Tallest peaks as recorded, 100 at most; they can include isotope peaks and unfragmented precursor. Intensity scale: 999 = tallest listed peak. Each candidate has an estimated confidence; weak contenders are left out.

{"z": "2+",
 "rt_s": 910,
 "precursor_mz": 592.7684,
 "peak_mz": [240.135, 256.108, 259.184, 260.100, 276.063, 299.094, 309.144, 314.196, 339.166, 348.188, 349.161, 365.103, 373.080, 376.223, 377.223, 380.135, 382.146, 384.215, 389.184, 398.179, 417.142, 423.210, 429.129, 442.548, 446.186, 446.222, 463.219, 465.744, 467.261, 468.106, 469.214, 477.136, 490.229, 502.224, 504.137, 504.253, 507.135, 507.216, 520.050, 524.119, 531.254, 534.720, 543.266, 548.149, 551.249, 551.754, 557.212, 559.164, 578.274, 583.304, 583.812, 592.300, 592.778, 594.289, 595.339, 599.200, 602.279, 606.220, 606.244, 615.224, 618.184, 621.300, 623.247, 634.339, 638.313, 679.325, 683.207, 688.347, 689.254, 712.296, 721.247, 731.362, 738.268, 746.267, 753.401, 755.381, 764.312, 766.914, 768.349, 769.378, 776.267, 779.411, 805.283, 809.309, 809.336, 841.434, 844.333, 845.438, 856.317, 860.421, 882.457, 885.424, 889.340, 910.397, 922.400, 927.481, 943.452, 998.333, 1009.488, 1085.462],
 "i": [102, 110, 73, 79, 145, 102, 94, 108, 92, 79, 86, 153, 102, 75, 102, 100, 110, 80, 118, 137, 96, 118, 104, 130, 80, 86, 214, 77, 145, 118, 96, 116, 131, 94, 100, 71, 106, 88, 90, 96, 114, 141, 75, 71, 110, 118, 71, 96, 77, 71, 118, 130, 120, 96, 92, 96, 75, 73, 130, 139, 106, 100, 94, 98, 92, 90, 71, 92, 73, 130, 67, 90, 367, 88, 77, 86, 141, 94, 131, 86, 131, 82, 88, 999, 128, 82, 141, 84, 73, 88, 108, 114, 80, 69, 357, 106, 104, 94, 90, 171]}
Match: VYIADC(+57.02)DNSK (very high)
Precursor error: +3.6 ppm
Observed mass: 1183.522 Da
Residues whose order the peaks leave open: N8-K10
Peak annotations: [(348.19, "y3"), (376.22, "b3"), (446.19, "y4-NH3"), (463.22, "y4"), (534.72, "y9-NH3^2"), (606.22, "y5-NH3"), (623.25, "y5"), (721.25, "y6-NH3"), (738.27, "y6"), (809.31, "y7"), (922.40, "y8"), (1085.46, "y9")]

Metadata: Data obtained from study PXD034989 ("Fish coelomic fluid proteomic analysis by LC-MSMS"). Proteins were subjected to digestion with trypsin. The measurements were made on timsTOF Pro.